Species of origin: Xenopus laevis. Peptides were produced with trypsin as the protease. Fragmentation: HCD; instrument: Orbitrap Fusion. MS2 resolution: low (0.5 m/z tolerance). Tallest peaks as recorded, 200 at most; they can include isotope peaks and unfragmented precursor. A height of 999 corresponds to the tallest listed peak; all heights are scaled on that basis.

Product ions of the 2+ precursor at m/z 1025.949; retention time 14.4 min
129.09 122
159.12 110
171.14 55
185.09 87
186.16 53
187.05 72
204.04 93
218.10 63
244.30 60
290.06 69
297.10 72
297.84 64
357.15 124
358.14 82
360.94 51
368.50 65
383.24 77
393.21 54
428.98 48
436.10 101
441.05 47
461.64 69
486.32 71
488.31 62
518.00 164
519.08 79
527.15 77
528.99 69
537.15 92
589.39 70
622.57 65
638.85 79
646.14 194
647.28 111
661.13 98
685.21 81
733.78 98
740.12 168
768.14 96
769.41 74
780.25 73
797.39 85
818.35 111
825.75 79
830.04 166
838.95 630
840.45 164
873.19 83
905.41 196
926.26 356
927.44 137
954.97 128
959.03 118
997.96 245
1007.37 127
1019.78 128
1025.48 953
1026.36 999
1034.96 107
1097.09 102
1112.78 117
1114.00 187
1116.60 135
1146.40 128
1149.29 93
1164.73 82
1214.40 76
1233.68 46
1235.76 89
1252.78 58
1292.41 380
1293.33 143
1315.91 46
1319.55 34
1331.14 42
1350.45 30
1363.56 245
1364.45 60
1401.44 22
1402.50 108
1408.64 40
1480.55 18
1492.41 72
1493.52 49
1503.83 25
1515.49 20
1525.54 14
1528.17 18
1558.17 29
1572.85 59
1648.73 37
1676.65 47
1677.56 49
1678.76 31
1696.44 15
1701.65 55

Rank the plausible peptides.
1. SVSTPSEAGSQDSGDGAGGASAR | 99%

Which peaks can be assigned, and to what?
838.95 (y19++) | 1292.41 (y15+) | 1363.56 (y16+) | 905.41 (y11+) | 646.14 (y8+) | 518.00 (y6+) | 1293.33 (y15+ M+1) | 1146.40 (b12+) | 357.15 (b4-H2O+) | 818.35 (y10+) | 159.12 (a2+) | 1492.41 (y17+) | 187.05 (b2+) | 589.39 (y7+) | 1364.45 (y16+ M+1) | 1701.65 (b20-NH3+) | 1677.56 (y19+ M+1) | 1493.52 (y17+ M+1) | 1676.65 (y19+) | 1515.49 (b17-H2O+)